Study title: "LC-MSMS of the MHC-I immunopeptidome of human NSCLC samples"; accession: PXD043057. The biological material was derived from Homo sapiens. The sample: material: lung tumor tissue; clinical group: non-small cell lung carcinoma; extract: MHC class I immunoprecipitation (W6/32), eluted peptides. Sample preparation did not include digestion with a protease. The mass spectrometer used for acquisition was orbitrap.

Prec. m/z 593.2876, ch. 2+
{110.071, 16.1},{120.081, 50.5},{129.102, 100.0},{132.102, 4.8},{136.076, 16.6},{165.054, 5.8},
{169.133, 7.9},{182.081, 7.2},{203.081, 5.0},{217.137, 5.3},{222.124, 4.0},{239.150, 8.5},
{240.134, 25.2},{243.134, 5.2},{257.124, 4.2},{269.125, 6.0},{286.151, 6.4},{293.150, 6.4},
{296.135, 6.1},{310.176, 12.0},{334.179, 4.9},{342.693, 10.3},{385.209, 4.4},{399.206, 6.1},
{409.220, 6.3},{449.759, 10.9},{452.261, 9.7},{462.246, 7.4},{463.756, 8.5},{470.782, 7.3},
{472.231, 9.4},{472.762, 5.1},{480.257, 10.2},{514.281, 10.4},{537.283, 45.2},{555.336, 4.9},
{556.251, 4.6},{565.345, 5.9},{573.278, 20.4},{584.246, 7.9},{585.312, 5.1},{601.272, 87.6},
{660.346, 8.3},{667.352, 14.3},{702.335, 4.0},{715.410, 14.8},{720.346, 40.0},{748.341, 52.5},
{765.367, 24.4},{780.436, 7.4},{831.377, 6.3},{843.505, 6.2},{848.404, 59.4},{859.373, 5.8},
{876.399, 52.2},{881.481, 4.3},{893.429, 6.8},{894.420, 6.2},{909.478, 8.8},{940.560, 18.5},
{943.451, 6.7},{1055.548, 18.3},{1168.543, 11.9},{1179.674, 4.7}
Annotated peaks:
  182.081 y1 +Y
  310.176 y2 +K
  286.151 b2 +RE
  472.231 b3 +W
  601.272 b4 +E
  748.341 b5 +F
  876.399 b6 +Q
  269.125 b2-NH3
  584.246 b4-NH3
  859.373 b6-NH3
  573.278 a4
  720.346 a5
  848.404 a6
  120.081 imm. F
  136.076 imm. Y
Top hit: REWEFQKY (very high)
PTMs: none; Formula: C56H76N14O15; Precursor mass error: -0.7 ppm; Explained intensity: 44%; From protein: E3 ubiquitin-protein ligase RBX1 (RBX1, P62877); Protein positions: 99-106; Organism: Homo sapiens; Order not fixed by the main ion series: R1-E2